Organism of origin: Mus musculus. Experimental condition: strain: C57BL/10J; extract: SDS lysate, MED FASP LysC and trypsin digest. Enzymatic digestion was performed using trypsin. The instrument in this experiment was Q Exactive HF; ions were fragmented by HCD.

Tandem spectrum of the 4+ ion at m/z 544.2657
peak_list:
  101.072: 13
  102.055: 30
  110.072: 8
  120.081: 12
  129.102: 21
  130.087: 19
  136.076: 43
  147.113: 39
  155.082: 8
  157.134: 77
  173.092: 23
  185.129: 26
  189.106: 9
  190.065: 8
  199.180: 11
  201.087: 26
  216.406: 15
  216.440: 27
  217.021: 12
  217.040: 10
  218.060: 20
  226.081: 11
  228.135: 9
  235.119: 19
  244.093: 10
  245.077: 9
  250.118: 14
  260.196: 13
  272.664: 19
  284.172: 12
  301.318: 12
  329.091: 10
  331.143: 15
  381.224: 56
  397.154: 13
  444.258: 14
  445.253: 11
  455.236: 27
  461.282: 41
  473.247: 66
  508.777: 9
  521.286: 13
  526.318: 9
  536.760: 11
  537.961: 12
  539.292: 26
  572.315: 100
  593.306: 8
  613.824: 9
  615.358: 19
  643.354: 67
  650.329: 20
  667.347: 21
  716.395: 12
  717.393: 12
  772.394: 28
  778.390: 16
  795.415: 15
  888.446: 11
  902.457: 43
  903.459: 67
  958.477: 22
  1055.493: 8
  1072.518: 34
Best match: SRAASVAENCINYQQGTPHK - 0.99
Modified residues: none
Formula: C90H144N30O31S
Calculated mass: 2173.0334 Da
Precursor mass error: +0.1 ppm
Explained intensity: 63%
Bond coverage: 13 of 19
Source protein: Latexin (Lxn, P70202)
Position in protein: 11-30
Taxon: Mus musculus
Precursor neutral mass: 2173.034 Da
Explained peaks: 101.072: Imm-Q | 102.055: Imm-E | 110.072: Imm-H | 129.102: y1-H2O | 130.087: y1-NH3 | 136.076: Imm-Y | 147.113: y1 | 173.092: internal-AE-CO | 190.065: internal-NC-CO | 201.087: internal-AE | 218.060: internal-NC | 226.081: internal-EN-H2O | 228.135: internal-IN | 235.119: internal-PH | 244.093: internal-EN | 284.172: y2 | 331.143: internal-NCI | 381.224: y3 | 445.253: a5 | 455.236: b5-H2O | 473.247: b5 | 521.286: y5-H2O | 536.760: y9++ | 539.292: y5 | 572.315: b6 | 593.306: y10++ | 615.358: a7 | 643.354: b7 | 650.329: y6-NH3 | 667.347: y6 | 772.394: b8 | 778.390: y7-NH3 | 795.415: y7 | 958.477: y8 | 1055.493: y9-NH3 | 1072.518: y9